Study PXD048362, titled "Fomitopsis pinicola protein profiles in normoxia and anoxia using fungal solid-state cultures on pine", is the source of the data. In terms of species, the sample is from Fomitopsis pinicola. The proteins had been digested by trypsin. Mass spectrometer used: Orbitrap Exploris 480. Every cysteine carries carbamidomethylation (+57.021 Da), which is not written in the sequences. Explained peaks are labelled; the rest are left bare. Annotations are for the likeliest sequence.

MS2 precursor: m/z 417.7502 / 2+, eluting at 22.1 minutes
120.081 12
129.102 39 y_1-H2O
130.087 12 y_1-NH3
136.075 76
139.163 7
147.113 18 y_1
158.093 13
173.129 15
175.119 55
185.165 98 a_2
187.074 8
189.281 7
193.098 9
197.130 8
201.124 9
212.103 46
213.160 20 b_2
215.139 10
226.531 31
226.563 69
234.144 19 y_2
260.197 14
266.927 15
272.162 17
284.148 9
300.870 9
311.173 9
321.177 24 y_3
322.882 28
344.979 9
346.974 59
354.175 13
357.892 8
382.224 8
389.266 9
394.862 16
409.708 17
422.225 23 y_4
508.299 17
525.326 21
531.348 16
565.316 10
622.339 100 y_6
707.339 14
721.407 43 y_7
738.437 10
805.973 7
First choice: IVSLTSSK (confidence 0.99)
Formula: C36H67N9O13 | Theoretical neutral mass: 833.4858 Da | Mass error: +0.0 ppm | Intensity explained: 36% | Bond coverage: 6 of 7 | Neutral mass: 833.486 Da | Order not shown by the fragments: S3-L4